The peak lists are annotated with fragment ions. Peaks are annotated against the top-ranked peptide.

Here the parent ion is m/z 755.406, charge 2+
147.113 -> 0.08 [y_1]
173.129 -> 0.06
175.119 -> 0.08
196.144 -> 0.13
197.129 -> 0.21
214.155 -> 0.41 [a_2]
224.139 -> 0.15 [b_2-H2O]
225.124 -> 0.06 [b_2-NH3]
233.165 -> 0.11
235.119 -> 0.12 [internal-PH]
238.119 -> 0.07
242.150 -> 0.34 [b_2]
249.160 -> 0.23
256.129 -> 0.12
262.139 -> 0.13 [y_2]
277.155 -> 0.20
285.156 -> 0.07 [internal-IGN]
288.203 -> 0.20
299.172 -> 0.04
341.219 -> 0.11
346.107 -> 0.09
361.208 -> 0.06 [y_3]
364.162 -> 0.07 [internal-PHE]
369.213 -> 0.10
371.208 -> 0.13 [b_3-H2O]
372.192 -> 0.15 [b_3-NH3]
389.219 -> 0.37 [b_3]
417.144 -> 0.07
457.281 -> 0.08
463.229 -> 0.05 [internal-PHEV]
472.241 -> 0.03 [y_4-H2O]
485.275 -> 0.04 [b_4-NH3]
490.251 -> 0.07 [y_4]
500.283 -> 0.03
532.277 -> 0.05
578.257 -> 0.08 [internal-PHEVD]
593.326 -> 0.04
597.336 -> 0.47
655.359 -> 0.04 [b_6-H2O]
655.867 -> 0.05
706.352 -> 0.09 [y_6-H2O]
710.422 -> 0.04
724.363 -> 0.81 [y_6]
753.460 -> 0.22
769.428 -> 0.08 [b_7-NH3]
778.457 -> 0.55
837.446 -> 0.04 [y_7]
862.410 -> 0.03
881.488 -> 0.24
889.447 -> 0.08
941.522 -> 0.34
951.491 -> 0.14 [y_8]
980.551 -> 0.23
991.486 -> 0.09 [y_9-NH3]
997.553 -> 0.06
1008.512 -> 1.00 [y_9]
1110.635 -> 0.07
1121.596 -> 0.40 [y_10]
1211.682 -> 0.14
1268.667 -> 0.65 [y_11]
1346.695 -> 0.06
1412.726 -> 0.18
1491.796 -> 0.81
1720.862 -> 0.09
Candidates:
- QLFIGNLPHEVDK, probability 0.99
Chemical formula: C69H108N18O20; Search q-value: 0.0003; Protein match: Ras GTPase-activating protein-binding protein 1 (G3bp1, P97855); Position in protein: 339-351; Species: Mus musculus; Specificity: one end was not made by the enzyme

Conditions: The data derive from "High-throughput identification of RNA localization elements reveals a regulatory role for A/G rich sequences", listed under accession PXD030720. The sample derives from Mus musculus. Sample details: material: RNA pull-down eluate from differentiated neuronal cell lysate; extract: desthiobiotinylated RNA affinity purification. Protease: trypsin. Spectrometer: Q Exactive HF. Note that fragments of known charge are reported as if singly charged.